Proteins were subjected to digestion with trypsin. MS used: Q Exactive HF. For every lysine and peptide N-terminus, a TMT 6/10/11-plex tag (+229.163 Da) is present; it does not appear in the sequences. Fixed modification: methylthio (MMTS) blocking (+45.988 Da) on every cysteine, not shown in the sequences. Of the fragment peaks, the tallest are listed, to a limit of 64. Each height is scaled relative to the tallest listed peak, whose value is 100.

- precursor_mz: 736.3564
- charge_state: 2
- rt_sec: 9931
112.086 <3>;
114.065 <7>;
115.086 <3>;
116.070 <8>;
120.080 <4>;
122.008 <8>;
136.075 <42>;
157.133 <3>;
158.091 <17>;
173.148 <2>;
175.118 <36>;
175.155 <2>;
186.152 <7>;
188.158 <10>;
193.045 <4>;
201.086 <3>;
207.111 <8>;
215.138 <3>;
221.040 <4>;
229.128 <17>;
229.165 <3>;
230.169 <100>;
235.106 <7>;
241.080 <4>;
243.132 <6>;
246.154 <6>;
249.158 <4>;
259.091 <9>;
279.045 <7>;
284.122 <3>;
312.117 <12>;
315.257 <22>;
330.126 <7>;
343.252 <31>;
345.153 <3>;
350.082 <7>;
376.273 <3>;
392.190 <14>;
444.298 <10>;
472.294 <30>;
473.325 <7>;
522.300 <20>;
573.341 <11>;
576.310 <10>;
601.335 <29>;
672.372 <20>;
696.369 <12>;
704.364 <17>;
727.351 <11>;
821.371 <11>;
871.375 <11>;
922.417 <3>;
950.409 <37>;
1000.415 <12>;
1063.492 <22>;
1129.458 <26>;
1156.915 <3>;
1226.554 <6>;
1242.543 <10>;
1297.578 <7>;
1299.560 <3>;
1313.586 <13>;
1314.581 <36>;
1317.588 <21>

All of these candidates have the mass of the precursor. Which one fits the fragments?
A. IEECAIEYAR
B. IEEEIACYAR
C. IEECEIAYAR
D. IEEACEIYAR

Answer: D
The b and y ions that match come to 12 for A, 11 for B, 11 for C and 14 for D.

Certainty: firm, 99%
Peak assignments: {"R-NH3 immonium": 112.086, "Y immonium": 136.075, "y1-NH3": 158.091, "y1": 175.118, "int(AC-CO)": 193.045, "int(EA)": 201.086, "int(YA-CO)": 207.111, "int(EI-CO)": 215.138, "int(AC)": 221.040, "y2-NH3": 229.128, "cleaved tag": 230.169, "int(YA)": 235.106, "int(EE-H2O)": 241.080, "int(EI)": 243.132, "y2": 246.154, "int(EE)": 259.091, "int(CE)": 279.045, "int(EEA-H2O)": 312.117, "a1": 315.257, "int(EEA)": 330.126, "b1": 343.252, "int(EAC)": 350.082, "y3-NH3": 392.190, "a2": 444.298, "b2": 472.294, "y4": 522.300, "a3": 573.341, "b3": 601.335, "b4": 672.372, "p-H2O²⁺": 727.351, "b5": 821.371, "y7": 871.375, "a6": 922.417, "b6": 950.409, "y8": 1000.415, "b7": 1063.492, "y9": 1129.458, "b8": 1226.554}